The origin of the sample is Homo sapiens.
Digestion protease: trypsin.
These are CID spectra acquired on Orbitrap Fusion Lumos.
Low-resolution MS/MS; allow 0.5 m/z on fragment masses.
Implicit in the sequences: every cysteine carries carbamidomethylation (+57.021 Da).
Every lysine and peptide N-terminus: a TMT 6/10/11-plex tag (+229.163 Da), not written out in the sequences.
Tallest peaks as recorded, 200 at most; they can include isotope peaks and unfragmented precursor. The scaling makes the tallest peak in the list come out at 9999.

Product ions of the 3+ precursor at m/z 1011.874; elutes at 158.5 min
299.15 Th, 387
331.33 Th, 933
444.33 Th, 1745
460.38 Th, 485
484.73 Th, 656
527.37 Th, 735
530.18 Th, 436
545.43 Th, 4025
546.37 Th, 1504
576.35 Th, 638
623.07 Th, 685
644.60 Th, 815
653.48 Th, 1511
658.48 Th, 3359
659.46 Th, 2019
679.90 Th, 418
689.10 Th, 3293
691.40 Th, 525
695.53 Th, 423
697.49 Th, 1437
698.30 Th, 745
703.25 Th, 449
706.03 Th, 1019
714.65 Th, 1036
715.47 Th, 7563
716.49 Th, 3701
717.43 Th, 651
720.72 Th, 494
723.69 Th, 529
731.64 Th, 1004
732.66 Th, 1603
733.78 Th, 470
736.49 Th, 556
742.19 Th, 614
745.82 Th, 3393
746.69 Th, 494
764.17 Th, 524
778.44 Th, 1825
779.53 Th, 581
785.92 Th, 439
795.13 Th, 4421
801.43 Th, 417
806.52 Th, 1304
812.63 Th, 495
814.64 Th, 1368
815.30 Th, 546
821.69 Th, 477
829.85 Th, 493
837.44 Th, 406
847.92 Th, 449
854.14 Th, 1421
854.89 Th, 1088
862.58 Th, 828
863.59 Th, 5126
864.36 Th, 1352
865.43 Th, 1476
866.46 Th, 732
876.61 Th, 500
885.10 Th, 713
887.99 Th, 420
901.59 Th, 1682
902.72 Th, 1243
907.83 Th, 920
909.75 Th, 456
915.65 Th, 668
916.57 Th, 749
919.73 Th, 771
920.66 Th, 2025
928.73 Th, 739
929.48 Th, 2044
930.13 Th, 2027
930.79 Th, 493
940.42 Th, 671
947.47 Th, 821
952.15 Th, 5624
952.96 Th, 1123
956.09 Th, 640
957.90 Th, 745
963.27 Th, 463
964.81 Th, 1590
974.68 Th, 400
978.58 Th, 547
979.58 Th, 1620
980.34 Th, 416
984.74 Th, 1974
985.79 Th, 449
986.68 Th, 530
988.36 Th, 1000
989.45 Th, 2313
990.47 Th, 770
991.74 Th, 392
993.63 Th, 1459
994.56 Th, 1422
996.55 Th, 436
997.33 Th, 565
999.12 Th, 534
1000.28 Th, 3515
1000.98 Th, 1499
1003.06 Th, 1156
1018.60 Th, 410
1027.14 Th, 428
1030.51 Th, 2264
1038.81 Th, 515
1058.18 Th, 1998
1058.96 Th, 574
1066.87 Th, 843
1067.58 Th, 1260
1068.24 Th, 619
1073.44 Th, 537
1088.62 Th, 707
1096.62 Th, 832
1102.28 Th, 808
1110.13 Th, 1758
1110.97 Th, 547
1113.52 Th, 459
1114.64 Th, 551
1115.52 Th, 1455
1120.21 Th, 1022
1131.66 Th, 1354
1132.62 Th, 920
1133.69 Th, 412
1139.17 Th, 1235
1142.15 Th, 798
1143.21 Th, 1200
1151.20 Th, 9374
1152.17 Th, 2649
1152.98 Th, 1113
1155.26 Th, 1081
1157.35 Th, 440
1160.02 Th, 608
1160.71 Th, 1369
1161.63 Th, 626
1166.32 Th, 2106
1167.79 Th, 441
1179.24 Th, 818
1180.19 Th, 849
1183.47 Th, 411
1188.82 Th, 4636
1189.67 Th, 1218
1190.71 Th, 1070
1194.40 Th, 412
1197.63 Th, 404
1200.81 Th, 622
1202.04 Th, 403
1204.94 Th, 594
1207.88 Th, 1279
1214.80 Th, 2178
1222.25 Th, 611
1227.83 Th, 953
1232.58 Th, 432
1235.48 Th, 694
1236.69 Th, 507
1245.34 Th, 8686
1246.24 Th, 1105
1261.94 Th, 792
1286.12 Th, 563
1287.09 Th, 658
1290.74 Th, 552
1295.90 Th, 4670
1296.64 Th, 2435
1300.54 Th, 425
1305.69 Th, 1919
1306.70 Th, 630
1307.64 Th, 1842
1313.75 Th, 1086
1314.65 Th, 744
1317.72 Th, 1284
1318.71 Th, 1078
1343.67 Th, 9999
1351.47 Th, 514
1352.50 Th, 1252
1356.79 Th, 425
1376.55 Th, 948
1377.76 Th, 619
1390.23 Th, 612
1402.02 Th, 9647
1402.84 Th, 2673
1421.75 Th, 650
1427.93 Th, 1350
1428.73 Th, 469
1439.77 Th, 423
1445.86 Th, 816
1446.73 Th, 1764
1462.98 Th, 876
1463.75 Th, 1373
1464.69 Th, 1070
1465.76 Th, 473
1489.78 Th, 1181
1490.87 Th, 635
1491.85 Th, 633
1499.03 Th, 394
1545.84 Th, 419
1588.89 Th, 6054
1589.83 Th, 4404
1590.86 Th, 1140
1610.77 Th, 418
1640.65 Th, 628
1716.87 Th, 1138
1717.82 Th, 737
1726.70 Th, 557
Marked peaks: 331.33 = y3; 444.33 = y4; 545.43 = y5; 658.48 = y6; 715.47 = y7; 814.64 = y8; 901.59 = y9; 1030.51 = y10; 1131.66 = y11; 1317.72 = y12; 1445.86 = y13; 1207.88 = y23++; 691.40 = b4; 778.44 = b5; 1305.69 = b10; 689.10 = b11++; 1489.78 = b12; 1588.89 = b13; 795.13 = b13++; 1716.87 = b14; 952.15 = b15++; 1188.82 = b20++; 1245.34 = b21++; 1295.90 = b22++; 1352.50 = b23++; 1402.02 = b24++; 527.37 = y5-H2O; 697.49 = y7-H2O; 1114.64 = y11-NH3; 993.63 = b16-H2O++; 1058.18 = b17-H2O++; 1151.20 = b19-H2O++; 865.43 = b6 or y16++; 546.37 = y5 isotope; 698.30 = y7-H2O isotope; 716.49 = y7 isotope; 779.53 = b5 isotope; 902.72 = y9 isotope; 1132.62 = y11 isotope; 1306.70 = b10 isotope; 1318.71 = y12 isotope; 1490.87 = b12 isotope; 1589.83 = b13 isotope; 1717.82 = b14 isotope
Sequence: VYQASSPDEVALVQWTESVGLTLVGR - high, 99%
Monoisotopic mass: 3032.6022 Da
Matched intensity: 43%
Bond coverage: 18 of 25
Source protein: Probable phospholipid-transporting ATPase IIA (ATP9A, O75110)
Location: 494-519
Taxon: Homo sapiens
Neutral mass: 3032.600 Da
Order not fixed by the main ion series: V1-Q3, S6-V10, G25-R26